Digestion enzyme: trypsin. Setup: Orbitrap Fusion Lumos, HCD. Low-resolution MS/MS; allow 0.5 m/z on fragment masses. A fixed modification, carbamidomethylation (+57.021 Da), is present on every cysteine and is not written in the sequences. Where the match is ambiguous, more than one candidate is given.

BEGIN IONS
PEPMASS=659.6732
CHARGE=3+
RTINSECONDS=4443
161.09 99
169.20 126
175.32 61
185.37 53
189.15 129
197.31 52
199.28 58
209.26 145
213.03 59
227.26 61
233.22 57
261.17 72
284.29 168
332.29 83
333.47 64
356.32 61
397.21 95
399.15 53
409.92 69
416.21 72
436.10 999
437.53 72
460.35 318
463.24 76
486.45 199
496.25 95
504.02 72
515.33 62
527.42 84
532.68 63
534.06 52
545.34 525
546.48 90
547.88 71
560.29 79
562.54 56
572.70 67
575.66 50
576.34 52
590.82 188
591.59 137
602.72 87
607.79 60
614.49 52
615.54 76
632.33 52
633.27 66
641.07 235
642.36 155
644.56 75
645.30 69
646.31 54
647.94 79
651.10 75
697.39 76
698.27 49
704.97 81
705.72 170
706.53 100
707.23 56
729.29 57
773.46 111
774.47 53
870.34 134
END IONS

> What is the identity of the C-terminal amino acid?
Arginine (R)

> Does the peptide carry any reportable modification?
Negative.

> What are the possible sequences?
STPYAMLELTPEEVIQR
Conf.: 99%
Could also be: none close

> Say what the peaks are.
416.21 [y3], 515.33 [y4], 773.46 [y6], 870.34 [y7], 436.10 [y7²⁺], 486.45 [y8²⁺], 189.15 [b2], 602.72 [b11²⁺], 633.27 [b6-H2O], 545.34 [b10-H2O²⁺], 161.09 [a2], 774.47 [y6+i]

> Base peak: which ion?
The peak at m/z 436.10 belongs to y7²⁺, i.e. the last 7 residues (PEEVIQR), charge 2+.

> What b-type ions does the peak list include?
b2 and b11.

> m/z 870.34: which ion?
That's y7 at m/z 870.34, in other words the last 7 residues (PEEVIQR), charge 1+.

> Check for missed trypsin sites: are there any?
Zero missed sites.